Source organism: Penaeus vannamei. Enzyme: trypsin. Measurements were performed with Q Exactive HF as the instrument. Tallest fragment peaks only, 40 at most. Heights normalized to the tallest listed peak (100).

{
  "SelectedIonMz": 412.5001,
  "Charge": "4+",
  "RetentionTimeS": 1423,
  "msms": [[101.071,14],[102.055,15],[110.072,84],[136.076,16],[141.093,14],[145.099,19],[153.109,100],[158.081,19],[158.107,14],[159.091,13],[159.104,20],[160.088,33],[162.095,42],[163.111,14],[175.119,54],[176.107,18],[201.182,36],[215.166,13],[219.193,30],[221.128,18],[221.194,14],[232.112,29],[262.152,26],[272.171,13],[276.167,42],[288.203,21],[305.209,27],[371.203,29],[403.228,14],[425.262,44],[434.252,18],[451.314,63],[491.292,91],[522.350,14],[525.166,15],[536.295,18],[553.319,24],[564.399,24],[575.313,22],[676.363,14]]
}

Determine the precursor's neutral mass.
1645.971 Da; that is (m/z − 1.00728) times 4.

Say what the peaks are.
101.071 -> Q immonium; 102.055 -> E immonium; 110.072 -> H immonium; 175.119 -> y1; 288.203 -> y2; 425.262 -> y3; 434.252 -> b1; 491.292 -> b3++; 536.295 -> y4-NH3; 553.319 -> y4

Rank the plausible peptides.
  (itraq8)-EK(itraq8)DLQHLR (confidence 0.99)

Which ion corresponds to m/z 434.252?
Ion: b1. m/z: 434.252. Corresponds to the first residue (E), charge 1+.

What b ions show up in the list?
b1 and b3.

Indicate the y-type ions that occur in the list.
y1, y2, y3 and y4.

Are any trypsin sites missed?
1 (after K2).